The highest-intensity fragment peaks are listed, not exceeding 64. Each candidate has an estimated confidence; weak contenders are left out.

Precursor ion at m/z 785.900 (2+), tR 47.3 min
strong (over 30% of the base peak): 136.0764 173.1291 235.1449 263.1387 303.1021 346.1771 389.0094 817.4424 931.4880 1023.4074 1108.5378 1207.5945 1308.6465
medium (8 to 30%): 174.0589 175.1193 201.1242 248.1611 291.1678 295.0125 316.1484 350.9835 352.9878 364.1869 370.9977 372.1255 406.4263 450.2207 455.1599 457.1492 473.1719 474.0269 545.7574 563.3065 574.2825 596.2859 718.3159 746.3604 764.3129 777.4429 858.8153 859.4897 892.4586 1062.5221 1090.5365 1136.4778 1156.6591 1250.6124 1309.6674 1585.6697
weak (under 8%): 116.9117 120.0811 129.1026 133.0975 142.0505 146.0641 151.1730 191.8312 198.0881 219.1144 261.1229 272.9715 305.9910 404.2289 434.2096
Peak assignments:
- 248.16: y2 +TK
- 450.22: y4 +SD
- 563.31: y5 +L
- 777.44: y7 +TL
- 892.46: y8 +D
- 1108.54: y10 +DT
- 1207.59: y11 +V
- 1308.65: y12 +T
- 263.14: b2 +YV
- 364.19: b3 +T
- 129.10: y1-H2O
- 1090.54: y10-H2O
- 545.76: y10-H2O^2
- 346.18: b3-H2O
- 235.14: a2
- 173.13: VT-CO internal
- 201.12: VT internal
- 316.15: TVD internal
- 136.08: imm(Y)
Possible sequences:
1. YVTVDTDTLLSDTK (0.99)
Modifications: none
Calculated monoisotopic mass: 1569.7774 Da
Share of listed intensity explained: 50%
Source protein: Importin-7 (IPO7, O95373)
Taxon: Homo sapiens
Neutral mass: 1569.785 Da

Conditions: This one is from Homo sapiens. For these spectra the fragmentation method was HCD.